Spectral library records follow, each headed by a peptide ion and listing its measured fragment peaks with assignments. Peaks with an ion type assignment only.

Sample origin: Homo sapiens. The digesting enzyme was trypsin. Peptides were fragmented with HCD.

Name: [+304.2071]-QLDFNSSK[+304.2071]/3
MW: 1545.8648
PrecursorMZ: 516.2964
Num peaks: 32
120.081 999 immonium F
147.076 27 internal-SS-CO
157.061 45 internal-SS-H2O
174.087 25 internal-NS-CO
175.071 17 internal-SS
184.071 18 internal-NS-H2O
202.082 45 internal-NS
229.118 62 internal-LD
235.108 73 internal-DF-CO
262.118 58 internal-FN
263.102 16 internal-DF
269.680 19 y2++
305.215 110 tag ion
405.279 67 a1
433.274 588 b1
451.321 417 y1
518.363 37 a2
520.342 23 y2-H2O
529.331 48 b2-NH3
538.353 296 y2
546.358 179 b2
607.373 22 y3-H2O
625.384 215 y3
644.357 25 b3-NH3
661.384 884 b3
721.414 23 y4-H2O
722.401 75 y4-NH3
739.427 58 y4
780.458 56 a4
808.453 116 b4
869.465 22 y5-NH3
922.496 26 b5
P(correct): 99%